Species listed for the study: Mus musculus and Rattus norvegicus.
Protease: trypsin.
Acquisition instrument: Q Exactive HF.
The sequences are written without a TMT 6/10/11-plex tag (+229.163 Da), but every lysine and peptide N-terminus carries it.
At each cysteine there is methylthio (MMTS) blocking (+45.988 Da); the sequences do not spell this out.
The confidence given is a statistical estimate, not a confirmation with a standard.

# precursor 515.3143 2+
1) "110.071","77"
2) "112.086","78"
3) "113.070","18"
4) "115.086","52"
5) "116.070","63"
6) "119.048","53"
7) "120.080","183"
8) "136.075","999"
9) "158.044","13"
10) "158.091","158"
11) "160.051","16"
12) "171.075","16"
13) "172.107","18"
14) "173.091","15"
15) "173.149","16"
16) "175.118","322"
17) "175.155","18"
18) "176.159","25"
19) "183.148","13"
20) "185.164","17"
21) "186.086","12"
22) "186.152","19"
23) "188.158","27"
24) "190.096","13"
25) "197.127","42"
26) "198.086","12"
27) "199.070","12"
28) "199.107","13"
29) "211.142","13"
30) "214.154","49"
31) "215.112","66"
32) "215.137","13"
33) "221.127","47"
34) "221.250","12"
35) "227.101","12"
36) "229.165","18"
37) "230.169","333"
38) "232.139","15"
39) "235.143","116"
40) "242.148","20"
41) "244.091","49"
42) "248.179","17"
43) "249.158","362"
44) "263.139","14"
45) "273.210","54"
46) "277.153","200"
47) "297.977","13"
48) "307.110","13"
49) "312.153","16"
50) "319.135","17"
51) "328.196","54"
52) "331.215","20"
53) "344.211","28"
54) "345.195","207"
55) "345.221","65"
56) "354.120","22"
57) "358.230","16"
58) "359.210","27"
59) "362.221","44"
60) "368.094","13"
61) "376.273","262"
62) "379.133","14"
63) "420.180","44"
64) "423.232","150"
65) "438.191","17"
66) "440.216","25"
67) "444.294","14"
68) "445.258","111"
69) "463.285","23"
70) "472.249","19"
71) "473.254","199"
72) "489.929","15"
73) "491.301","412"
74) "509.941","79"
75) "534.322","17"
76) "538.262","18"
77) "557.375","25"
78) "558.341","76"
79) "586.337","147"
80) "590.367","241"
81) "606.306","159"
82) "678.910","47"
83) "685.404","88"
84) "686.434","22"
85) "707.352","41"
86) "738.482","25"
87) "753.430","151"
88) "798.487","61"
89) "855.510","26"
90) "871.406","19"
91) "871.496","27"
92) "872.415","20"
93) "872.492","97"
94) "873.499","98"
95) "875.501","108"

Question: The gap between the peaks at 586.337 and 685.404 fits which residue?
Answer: The separation is 99.067, consistent with valine (V) at residue mass 99.068.

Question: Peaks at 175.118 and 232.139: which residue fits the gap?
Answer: It works out to 57.021, which fits glycine (G) (residue mass 57.021).

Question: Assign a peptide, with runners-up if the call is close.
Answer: DQLVLGR
Estimated confidence: 99%
Also possible: none

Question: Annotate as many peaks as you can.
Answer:
230.169: tag ion
175.118: y1
345.195: b1
473.254: b2
158.091: y1-NH3
586.337: b3
445.258: a2
685.404: b4
112.086: immonium R-NH3
558.341: a3
215.112: y2-NH3
345.221: y3
798.487: b5
328.196: y3-NH3
855.510: b6
557.375: y5
232.139: y2
444.294: y4

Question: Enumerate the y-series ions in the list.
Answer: y1, y2, y3, y4 and y5.

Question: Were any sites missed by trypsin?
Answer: No, none.

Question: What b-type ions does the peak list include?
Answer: b1, b2, b3, b4, b5 and b6.